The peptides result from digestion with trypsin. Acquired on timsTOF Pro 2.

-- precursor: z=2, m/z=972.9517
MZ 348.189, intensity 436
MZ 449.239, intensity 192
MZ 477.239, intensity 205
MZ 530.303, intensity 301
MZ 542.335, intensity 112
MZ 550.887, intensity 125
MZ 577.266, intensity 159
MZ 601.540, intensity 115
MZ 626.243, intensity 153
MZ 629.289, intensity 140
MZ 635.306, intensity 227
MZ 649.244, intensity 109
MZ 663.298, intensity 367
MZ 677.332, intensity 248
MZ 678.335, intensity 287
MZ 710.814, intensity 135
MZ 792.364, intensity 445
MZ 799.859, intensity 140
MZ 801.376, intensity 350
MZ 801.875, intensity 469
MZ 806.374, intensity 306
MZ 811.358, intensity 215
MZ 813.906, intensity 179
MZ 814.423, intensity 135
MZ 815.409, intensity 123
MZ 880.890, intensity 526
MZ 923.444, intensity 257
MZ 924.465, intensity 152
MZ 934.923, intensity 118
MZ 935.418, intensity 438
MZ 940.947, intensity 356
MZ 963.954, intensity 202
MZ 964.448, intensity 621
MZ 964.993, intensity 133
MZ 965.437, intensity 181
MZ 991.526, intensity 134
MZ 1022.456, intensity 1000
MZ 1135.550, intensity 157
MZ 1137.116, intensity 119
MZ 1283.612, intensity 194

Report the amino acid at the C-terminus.
Arginine, R.

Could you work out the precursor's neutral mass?
First m/z − 1.00728, then × 2: 1943.889 Da.

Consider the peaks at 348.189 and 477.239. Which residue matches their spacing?
Measured gap 129.050 versus residue mass 129.043: a match to glutamate (E).

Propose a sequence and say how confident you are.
{"ALYEGEFLSEEM(ox)NQLR": "99%"}

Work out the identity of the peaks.
530.303 y4+ | 677.332 y5+ | 806.374 y6+ | 935.418 y7+ | 1022.456 y8+ | 1135.550 y9+ | 880.890 y14++ | 348.189 b3+ | 477.239 b4+ | 663.298 b6+ | 923.444 b8+ | 792.364 b7-H2O+ | 449.239 a4+ | 940.947 precursor-CH4SO++ | 963.954 precursor-H2O++ | 964.448 precursor-NH3++

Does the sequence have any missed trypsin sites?
None.